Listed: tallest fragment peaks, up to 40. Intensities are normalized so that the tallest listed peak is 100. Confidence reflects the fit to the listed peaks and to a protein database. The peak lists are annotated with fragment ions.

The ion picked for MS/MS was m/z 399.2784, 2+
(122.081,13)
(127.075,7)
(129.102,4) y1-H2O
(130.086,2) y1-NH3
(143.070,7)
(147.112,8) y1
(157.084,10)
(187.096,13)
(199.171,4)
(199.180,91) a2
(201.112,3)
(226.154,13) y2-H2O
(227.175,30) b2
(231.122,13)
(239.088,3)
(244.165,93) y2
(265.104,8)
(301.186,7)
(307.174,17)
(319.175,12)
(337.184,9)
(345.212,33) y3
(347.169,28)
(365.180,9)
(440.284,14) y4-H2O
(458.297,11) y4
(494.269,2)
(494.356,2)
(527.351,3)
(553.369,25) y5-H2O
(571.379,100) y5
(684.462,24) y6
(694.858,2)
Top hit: LIILTPK (near certain, 99%)
Modified residues: none
Theoretical neutral mass: 796.5422 Da
Mass error: +0.0 ppm
Intensity explained: 72%
Source protein: Eukaryotic translation initiation factor 2 beta subunit (SS50377_10975, V6LW66)
Position in protein: 37-43
Organism: Spironucleus salmonicida
Precursor neutral mass: 796.542 Da

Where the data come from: Sampled organism(s): Spironucleus salmonicida. Sample conditions: extract: native anti-HA co-immunoprecipitation eluate. Digestion was done with trypsin. Source instrument: Orbitrap Fusion Lumos.